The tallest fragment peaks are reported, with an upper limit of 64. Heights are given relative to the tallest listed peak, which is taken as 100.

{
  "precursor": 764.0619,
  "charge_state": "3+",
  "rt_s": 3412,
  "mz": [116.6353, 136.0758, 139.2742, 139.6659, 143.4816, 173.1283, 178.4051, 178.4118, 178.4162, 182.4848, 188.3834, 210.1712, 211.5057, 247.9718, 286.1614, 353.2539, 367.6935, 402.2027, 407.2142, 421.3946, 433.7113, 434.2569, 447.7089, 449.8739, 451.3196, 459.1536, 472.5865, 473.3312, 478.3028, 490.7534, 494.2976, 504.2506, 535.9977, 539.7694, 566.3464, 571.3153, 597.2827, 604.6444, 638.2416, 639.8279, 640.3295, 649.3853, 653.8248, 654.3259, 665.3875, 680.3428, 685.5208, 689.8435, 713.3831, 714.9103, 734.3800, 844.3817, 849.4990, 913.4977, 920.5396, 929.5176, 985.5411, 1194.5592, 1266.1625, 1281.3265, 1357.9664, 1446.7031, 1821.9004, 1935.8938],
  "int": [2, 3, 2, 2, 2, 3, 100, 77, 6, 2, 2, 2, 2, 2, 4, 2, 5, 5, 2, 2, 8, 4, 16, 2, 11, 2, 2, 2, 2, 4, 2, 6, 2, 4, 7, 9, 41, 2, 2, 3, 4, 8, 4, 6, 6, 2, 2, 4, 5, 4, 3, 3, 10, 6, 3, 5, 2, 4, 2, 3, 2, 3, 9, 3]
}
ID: (+304.21)-EHYC(+57.02)LADLASLM(+15.99)DK(+304.21), probability 0.99
Modifications: a TMTpro tag on the N-terminus, carbamidomethylation on C4, oxidation on M12 and a TMTpro tag on K14 | Elemental formula: C87[13C]14H162N20[15N]4O31S2 | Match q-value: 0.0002 | Taxon: Homo sapiens | Observed mass: 2289.164 Da | Residues whose order the peaks leave open: S10-L11
Peak assignments:
ion	m/z
y1	451.3196
y2	566.3464
y3	713.3831
y5	913.4977
b1	434.2569
b2	571.3153
b2 2+	286.1614
b3	734.3800
b3 2+	367.6935
b4 2+	447.7089
b5 2+	504.2506
b6 2+	539.7694
b7 2+	597.2827
b8 2+	653.8248
y3-CH4SO	649.3853
y5-CH4SO	849.4990
y6-CH4SO	920.5396
b9-H2O 2+	680.3428
b10-H2O	1446.7031
Imm-Y	136.0758
b8 2+ isotope	654.3259

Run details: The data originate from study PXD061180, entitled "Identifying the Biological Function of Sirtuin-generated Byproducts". Taxonomy: Homo sapiens. Experimental condition: strain: HCT116; material: cell lysate; extract: soluble fraction after 48-58 °C heat gradient; multiplexed treatments: water control, O-acetyl-ADP-ribose, ADP-ribose, nicotinamide, NAD, AMP (1 mM each). The proteins underwent trypsin digestion. For these measurements the instrument was Orbitrap Fusion Lumos and fragmentation was done by HCD.